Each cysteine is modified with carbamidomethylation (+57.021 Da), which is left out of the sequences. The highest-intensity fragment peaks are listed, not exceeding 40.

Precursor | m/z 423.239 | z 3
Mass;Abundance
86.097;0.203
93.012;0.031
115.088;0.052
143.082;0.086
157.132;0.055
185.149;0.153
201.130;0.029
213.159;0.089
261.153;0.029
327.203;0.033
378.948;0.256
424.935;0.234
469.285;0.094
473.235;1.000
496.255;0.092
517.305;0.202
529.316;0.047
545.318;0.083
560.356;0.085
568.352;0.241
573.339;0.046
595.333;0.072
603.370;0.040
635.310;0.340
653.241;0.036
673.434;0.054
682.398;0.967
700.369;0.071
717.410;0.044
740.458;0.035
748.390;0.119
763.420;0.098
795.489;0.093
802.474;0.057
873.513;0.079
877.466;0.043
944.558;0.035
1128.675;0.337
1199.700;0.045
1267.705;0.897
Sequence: ARIAGVNIPDNK
Conf.: good
Runners-up: none
Modifications: none
Formula: C54H94N18O17
Calculated mass: 1266.7044 Da
Cleavages seen: 5 of 11
Protein: Small ribosomal subunit protein uS13 (rpsM, Q3K609)
Protein positions: 2-13
Species: Pseudomonas fluorescens
Order not shown by the fragments: A1-G5, P9-D10, N11-K12
Fragment assignments: [(86.097, "immonium L/I"), (261.153, "y2"), (327.203, "internal VNI"), (469.285, "b5"), (473.235, "y4"), (568.352, "b6"), (682.398, "b7"), (700.369, "y6"), (795.489, "b8"), (1267.705, "prec")]

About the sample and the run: Sample: Pseudomonas fluorescens. Cleaved with trypsin. Instrument: TripleTOF 6600.